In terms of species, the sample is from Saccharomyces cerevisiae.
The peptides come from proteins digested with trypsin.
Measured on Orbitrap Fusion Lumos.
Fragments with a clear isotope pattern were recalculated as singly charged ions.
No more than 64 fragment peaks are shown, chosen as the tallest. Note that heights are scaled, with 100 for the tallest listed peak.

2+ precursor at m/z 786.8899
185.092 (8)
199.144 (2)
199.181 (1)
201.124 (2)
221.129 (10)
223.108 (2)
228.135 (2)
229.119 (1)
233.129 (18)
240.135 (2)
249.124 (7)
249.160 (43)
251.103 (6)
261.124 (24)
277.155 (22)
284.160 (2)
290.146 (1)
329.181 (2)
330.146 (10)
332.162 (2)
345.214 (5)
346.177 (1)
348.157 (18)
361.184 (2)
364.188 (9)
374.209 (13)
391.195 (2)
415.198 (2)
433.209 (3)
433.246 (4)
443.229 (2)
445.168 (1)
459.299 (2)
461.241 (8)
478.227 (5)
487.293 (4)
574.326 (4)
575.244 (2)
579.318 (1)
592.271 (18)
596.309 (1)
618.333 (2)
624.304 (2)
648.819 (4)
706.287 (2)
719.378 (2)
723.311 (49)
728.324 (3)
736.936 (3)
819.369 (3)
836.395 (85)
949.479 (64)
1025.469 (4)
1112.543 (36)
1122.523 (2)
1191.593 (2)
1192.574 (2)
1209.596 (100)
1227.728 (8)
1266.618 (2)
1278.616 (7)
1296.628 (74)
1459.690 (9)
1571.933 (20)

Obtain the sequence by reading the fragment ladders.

The 2+ precursor at m/z 786.8899 corresponds to a neutral mass of 1571.765 Da.

y ladder from the C-terminus, baseline water + proton = 19.018:
y2 290.146: +271.128 = tentatively D + R, order unknown
y3 391.195: +101.049 = T
y4 478.227: +87.032 = S
y5 592.271: +114.044 = N
y6 723.311: +131.040 = M
y7 836.395: +113.084 = L/I
y8 949.479: +113.084 = L/I
y9 1112.543: +163.064 = Y
y10 1209.596: +97.053 = P
y11 1296.628: +87.032 = S
y12 1459.690: +163.062 = Y
From the last y ion to the intact peptide (MH+): 113.08 = L/I

The b series is read from the N-terminus and starts from a proton (1.007):
b2 277.155: +276.148 = tentatively L/I + Y, order unknown
b3 364.188: +87.033 = S
b4 461.241: +97.053 = P
b5 624.304: +163.063 = Y

From these steps alone: LYSPYLLMNST<271.128>. I and L are not distinguished.

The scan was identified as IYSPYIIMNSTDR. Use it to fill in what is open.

Gap 271.128 -> DR (271.128)
The whole peptide comes to 1571.765 Da, against 1571.765 measured.

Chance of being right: 99%
Fragment assignments:
y10: 1209.596
y7: 836.395
y11: 1296.628
y8: 949.479
y6: 723.311
a2: 249.160
y9: 1112.543
internal PY: 261.124
b2: 277.155
internal YSP: 348.157
internal PY-28: 233.129
y5: 592.271
internal PYI: 374.209
internal YSP-18: 330.146
b3: 364.188
y12: 1459.690
b4: 461.241
internal SP: 185.092
y11-18: 1278.616
internal YS: 251.103
y4: 478.227
y11^2+: 648.819
internal PYII: 487.293
a4: 433.246
y7-17: 819.369
y5-17: 575.244
b4-18: 443.229
y10-17: 1192.574
b5: 624.304
y6-17: 706.287
internal PYIIM: 618.333
b11-17: 1266.618
b6-18: 719.378
y10-18: 1191.593
y3: 391.195
internal YS-28: 223.108
y2: 290.146
a5: 596.309
b3-18: 346.177